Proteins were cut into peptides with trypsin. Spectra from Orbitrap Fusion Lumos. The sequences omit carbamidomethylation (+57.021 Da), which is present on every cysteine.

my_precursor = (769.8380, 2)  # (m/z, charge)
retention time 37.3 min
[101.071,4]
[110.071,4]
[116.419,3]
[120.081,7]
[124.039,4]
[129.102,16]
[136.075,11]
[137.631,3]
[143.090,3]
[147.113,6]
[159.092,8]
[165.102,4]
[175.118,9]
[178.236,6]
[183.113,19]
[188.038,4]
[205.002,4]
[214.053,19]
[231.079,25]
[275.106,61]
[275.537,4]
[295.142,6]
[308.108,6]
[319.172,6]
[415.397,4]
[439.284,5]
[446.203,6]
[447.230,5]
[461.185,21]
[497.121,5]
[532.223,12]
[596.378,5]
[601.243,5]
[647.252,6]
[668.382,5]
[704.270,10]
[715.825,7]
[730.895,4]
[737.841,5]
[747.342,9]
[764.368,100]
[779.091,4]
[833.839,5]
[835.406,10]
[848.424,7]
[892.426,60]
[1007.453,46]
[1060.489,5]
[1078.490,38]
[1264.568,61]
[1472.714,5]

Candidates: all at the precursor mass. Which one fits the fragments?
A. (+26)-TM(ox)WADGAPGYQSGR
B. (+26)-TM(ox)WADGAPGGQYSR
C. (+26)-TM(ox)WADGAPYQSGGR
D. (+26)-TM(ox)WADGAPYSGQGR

A

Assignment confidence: good
Labelled peaks: {"immonium Q": 101.071, "immonium Y": 136.075, "immonium W": 159.092, "y1+": 175.118, "b2+": 275.106, "y3+": 319.172, "internal-PGYQ": 446.203, "y4+": 447.230, "b3+": 461.185, "b4+": 532.223, "b5+": 647.252, "b6+": 704.270, "precursor-CH4SO++": 737.841, "y7-NH3+": 747.342, "y7+": 764.368, "y8+": 835.406, "y9+": 892.426, "y10+": 1007.453, "y11-H2O+": 1060.489, "y11+": 1078.490, "y12+": 1264.568}